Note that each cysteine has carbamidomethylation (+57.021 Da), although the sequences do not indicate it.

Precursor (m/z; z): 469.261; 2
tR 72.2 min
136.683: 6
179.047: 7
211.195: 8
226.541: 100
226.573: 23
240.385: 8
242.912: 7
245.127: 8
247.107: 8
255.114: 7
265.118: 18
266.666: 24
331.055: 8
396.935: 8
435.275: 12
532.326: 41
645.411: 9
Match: EYLPFLR (0.95)
Cleavages seen: 3 of 6 | Neutral mass: 936.507 Da
Matched peaks:
136.683: 6 <?>
179.047: 7 <?>
211.195: 8 <?>
226.541: 100 <?>
226.573: 23 <?>
240.385: 8 <?>
242.912: 7 <?>
245.127: 8 <?>
247.107: 8 <?>
255.114: 7 <?>
265.118: 18 <a2>
266.666: 24 <y4 2+>
331.055: 8 <?>
396.935: 8 <?>
435.275: 12 <y3>
532.326: 41 <y4>
645.411: 9 <y5>

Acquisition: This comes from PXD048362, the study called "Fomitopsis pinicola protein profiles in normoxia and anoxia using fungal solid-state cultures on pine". The origin of the sample is Fomitopsis pinicola. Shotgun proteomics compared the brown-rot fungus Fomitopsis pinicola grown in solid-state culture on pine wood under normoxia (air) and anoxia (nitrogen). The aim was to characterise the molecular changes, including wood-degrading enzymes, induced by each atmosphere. Protease for the digest: trypsin. The mass spectrometer was Orbitrap Exploris 480.